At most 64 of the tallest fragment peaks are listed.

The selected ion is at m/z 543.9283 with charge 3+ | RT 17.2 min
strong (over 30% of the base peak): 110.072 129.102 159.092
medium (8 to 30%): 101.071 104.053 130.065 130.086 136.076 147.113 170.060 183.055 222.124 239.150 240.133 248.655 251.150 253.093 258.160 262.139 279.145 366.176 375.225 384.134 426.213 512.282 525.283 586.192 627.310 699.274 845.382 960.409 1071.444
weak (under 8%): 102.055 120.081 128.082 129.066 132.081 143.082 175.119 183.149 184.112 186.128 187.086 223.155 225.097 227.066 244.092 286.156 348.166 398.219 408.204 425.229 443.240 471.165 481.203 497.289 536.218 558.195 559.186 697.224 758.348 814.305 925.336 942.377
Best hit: QKWVQDSMDHLDK - 0.99
PTMs: none
Molecular formula: C70H108N20O23S
Mass error: +0.8 ppm
Matched intensity: 73%
Cleavages seen: 9 of 12
From protein: C-C motif chemokine 2 (CCL2, P13500)
Neutral mass: 1628.763 Da
Order taken from the database: Q1-W3, V4-Q5
Assigned peaks: 129.102 [y1-H2O] | 110.072 [Imm-H] | 159.092 [Imm-W] | 239.150 [b2-H2O] | 240.133 [b2-NH3] | 258.160 [internal-WV-CO] | 130.086 [y1-NH3] | 512.282 [y4] | 147.113 [y1] | 253.093 [internal-DH] | 262.139 [y2] | 627.310 [y5] | 222.124 [b3++] | 366.176 [internal-DHL] | 101.071 [a1] | 375.225 [y3] | 426.213 [b3-NH3] | 960.409 [y8] | 251.150 [internal-HL] | 525.283 [b4-NH3] | 845.382 [y7] | 1071.444 [y9-NH3] | 384.134 [internal-MDH] | 104.053 [Imm-M] | 758.348 [y6] | 223.155 [internal-HL-CO] | 120.081 [b2-H2O++] | 481.203 [internal-DHLD] | 471.165 [internal-SMDH] | 443.240 [b3] | 225.097 [internal-DH-CO] | 286.156 [internal-WV] | 536.218 [y9-NH3++] | 425.229 [b3-H2O] | 244.092 [internal-QD]

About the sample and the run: This one is from Homo sapiens. Sample details: material: cell culture supernatant; extract: secreted protein fraction; treatment: interleukin 1-beta; method: data-dependent LC-MS/MS, Q Exactive, label-free. enzyme=trypsin. Fragmentation was carried out by HCD.